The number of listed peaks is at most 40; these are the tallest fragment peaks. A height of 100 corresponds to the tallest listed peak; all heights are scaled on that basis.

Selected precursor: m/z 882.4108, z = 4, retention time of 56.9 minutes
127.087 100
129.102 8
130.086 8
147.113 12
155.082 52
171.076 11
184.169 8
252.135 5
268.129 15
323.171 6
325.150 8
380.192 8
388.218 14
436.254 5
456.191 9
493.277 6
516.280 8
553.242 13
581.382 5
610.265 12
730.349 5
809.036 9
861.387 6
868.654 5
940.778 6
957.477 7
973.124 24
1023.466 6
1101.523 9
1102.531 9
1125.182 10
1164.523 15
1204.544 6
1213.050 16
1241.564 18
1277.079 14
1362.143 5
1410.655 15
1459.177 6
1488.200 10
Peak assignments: a2 = 127.087, y1-H2O = 129.102, y1-NH3 = 130.086, y1 = 147.113, b2 = 155.082, internal-P[Oxidation]G = 171.076, internal-GPP = 252.135, b3 = 268.129, internal-AGPP = 323.171, b4 = 325.150, y4 = 388.218, internal-PPGLA = 436.254, internal-P[Oxidation]GPMG = 456.191, internal-PPGLAG = 493.277, y6 = 516.280, b6 = 553.242, b7 = 610.265, y26 3+ = 809.036, b10 = 861.387, y31 3+ = 940.778, y10 = 957.477, y32 3+ = 973.124, b34 3+ = 1023.466, y12 = 1101.523, b13 = 1102.531, y25 2+ = 1164.523, b27-H2O 2+ = 1204.544, y26 2+ = 1213.050, y27 2+ = 1241.564, y28 2+ = 1277.079, y30 2+ = 1362.143, y31 2+ = 1410.655, y32 2+ = 1459.177
Likeliest peptide: GPP[Oxidation]GPMGPPGLAGPPGESGREGSP[Oxidation]GAEGSP[Oxidation]GRDGAP[Oxidation]GAK, 35%

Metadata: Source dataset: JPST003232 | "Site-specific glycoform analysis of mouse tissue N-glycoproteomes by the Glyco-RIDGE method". organism=Mus musculus. The study maps site-specific N-glycoforms across six mouse tissues (kidney, liver, pancreas, spleen, stomach, testis) to compare glycan heterogeneity between tissues. It uses an MS1-based glycopeptide detection method (Glyco-RIDGE). Glycopeptides were desialylated and some were fractionated on reversed-phase (ODS) before LC-MS. Recorded for this sample: material: testis. The sample was digested using trypsin. Which instrument? LTQ Orbitrap Velos.